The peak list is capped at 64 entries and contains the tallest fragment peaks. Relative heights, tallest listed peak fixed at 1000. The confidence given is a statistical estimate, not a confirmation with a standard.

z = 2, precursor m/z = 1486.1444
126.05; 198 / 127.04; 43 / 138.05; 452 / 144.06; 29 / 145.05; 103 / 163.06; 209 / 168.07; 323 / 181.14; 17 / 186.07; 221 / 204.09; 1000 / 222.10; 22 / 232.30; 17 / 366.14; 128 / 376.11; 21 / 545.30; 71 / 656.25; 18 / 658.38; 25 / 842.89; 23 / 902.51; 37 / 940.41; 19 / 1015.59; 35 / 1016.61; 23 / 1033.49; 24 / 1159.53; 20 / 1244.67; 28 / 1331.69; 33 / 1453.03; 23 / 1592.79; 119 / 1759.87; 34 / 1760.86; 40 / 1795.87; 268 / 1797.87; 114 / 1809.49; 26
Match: N[Glycan:HexNAc2Hex6]FSNDIMLLQLER - probable, 90%
Mods: an N-glycan of composition HexNAc2Hex6 on N1
Theoretical neutral mass: 2970.2785 Da
Error: -1.4 ppm
Explained intensity: 74%
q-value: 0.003
Observed mass: 2970.274 Da
Residues whose order the peaks leave open: N1-F2, N4-D5, M7-L8, Q10-R13
Fragment ions: oxonium HexNAc 204.09 | oxonium HexNAc fragment 138.05 | oxonium HexNAc-2H2O 168.07 | Y1 1795.87 | oxonium HexNAc-H2O 186.07 | oxonium HexHexNAc 366.14 | Y0 1592.79 | y4 545.30 | y7 902.51 | y8 1015.59 | y11 1331.69 | oxonium HexNAc fragment 144.06 | y10 1244.67 | y5 658.38

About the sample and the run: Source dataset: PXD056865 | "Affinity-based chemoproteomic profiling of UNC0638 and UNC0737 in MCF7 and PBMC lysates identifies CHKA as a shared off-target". The origin of the sample is Homo sapiens. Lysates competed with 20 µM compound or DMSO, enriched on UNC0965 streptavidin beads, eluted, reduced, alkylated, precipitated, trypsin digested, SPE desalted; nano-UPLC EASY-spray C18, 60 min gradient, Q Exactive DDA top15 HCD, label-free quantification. Digestion protease: trypsin. MS/MS acquired on Q Exactive. Fragment m/z values are singly charged equivalents where a charge could be assigned, and as recorded otherwise.